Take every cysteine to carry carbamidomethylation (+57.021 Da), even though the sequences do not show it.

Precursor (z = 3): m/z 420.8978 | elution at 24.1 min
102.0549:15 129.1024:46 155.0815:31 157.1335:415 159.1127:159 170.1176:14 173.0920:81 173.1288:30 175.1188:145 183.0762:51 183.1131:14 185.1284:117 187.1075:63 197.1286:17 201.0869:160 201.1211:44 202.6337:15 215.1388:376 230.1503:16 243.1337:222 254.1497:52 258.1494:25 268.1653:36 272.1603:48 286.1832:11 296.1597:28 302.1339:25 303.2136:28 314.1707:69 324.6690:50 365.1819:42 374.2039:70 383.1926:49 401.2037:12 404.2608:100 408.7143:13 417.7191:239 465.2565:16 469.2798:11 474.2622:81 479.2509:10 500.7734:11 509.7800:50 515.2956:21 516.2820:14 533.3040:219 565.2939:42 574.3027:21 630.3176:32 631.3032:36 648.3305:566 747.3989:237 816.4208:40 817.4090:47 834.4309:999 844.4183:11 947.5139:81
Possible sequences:
* IEAISVDETKR [high, 99%]
Molecular formula: C53H93N15O20; Monoisotopic mass: 1259.6721 Da; Precursor error: -0.4 ppm; Bond coverage: 10 of 10; Observed mass: 1259.672 Da
Labelled peaks: 175.1188: y1, 303.2136: y2, 404.2608: y3, 202.6337: y3^2, 533.3040: y4, 648.3305: y5, 324.6690: y5^2, 747.3989: y6, 374.2039: y6^2, 834.4309: y7, 417.7191: y7^2, 947.5139: y8, 474.2622: y8^2, 509.7800: y9^2, 574.3027: y10^2, 243.1337: b2, 314.1707: b3, 515.2956: y4-18, 516.2820: y4-17, 258.1494: y4-18^2, 630.3176: y5-18, 631.3032: y5-17, 816.4208: y7-18, 817.4090: y7-17, 408.7143: y7-18^2, 465.2565: y8-18^2, 500.7734: y9-18^2, 565.2939: y10-18^2, 296.1597: b3-18, 215.1388: a2, 157.1335: internal-AI-28, 159.1127: internal-SV-28, 173.0920: internal-EA-28, 173.1288: internal-IS-28, 183.0762: internal-EA-18, 183.1131: internal-IS-18, 185.1284: internal-AI, 187.1075: internal-SV, 201.0869: internal-EA, 201.1211: internal-IS, 230.1503: internal-TK, 254.1497: internal-AIS-18, 272.1603: internal-AIS, 302.1339: internal-SVD, 401.2037: internal-EAIS, 102.0549: E immonium

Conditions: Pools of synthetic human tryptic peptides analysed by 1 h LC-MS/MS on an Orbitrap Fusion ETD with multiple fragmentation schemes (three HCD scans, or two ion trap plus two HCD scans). The data were collected using HCD fragmentation. Source: synthetic peptides.